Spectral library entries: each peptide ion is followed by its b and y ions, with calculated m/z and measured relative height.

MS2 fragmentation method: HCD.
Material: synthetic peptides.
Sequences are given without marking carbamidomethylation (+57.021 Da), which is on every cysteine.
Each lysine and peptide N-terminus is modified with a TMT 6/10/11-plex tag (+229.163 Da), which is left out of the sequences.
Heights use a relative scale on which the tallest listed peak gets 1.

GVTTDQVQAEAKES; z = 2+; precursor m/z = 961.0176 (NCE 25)
(386.260, 0.300) (b2+)
(487.308, 0.100) (b3+)
(588.355, 0.070) (b4+)
(592.350, 0.150) (y3+)
(663.387, 0.270) (y4+)
(703.382, 0.830) (b5+)
(792.430, 0.100) (y5+)
(831.441, 0.140) (b6+)
(843.975, 0.610) (b12++)
(863.467, 0.200) (y6+)
(908.496, 1.000) (b13++)
(930.509, 0.200) (b7+)
(991.526, 0.230) (y7+)
(1058.568, 0.130) (b8+)
(1090.594, 0.060) (y8+)
(1218.653, 0.360) (y9+)
(1258.648, 0.130) (b10+)

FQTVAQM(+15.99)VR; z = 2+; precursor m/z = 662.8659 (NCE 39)
(175.119, 1.000) (y1+)
(274.187, 0.300) (y2+)
(377.239, 0.650) (b1+)
(421.223, 0.020) (y3+)
(505.297, 0.370) (b2+)
(549.281, 0.020) (y4+)
(606.345, 0.470) (b3+)
(620.318, 0.030) (y5+)
(705.413, 0.490) (b4+)
(719.387, 0.020) (y6+)
(776.450, 0.430) (b5+)
(820.435, 0.030) (y7+)
(904.509, 0.270) (b6+)
(948.493, 0.030) (y8+)
(1051.544, 0.020) (b7+)

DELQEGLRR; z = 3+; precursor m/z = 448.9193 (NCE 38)
(166.114, 0.010) (y2++)
(175.119, 0.490) (y1+)
(222.656, 0.020) (y3++)
(251.166, 0.520) (y4++)
(315.688, 0.040) (y5++)
(331.220, 0.020) (y2+)
(345.197, 0.260) (b1+)
(379.717, 0.050) (y6++)
(436.259, 0.190) (y7++)
(444.304, 0.010) (y3+)
(474.240, 1.000) (b2+)
(500.780, 0.260) (y8++)
(585.819, 0.090) (b8++)
(587.324, 0.370) (b3+)
(630.368, 0.050) (y5+)
(715.382, 0.110) (b4+)
(758.427, 0.010) (y6+)
(844.425, 0.050) (b5+)
(901.446, 0.030) (b6+)
(1014.531, 0.010) (b7+)

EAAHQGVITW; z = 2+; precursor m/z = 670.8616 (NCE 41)
(205.097, 0.080) (y1+)
(306.145, 0.060) (y2+)
(359.213, 0.100) (b1+)
(383.706, 0.390) (b5++)
(412.217, 0.710) (b6++)
(430.250, 0.290) (b2+)
(461.751, 0.040) (b7++)
(501.287, 1.000) (b3+)
(638.346, 0.480) (b4+)
(766.405, 0.050) (b5+)
(823.426, 0.060) (b6+)

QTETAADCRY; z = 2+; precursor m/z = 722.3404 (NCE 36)
(182.081, 0.010) (y1+)
(338.182, 0.020) (y2+)
(358.229, 0.220) (b1+)
(459.276, 0.070) (b2+)
(498.213, 1.000) (y3+)
(588.319, 0.170) (b3+)
(613.240, 0.020) (y4+)
(631.803, 0.070) (b9++)
(684.277, 0.020) (y5+)
(689.367, 0.160) (b4+)
(755.314, 0.030) (y6+)
(760.404, 0.170) (b5+)
(831.441, 0.130) (b6+)
(856.362, 0.100) (y7+)
(946.468, 0.680) (b7+)
(985.404, 0.040) (y8+)
(1086.452, 0.140) (y9+)
(1106.499, 0.030) (b8+)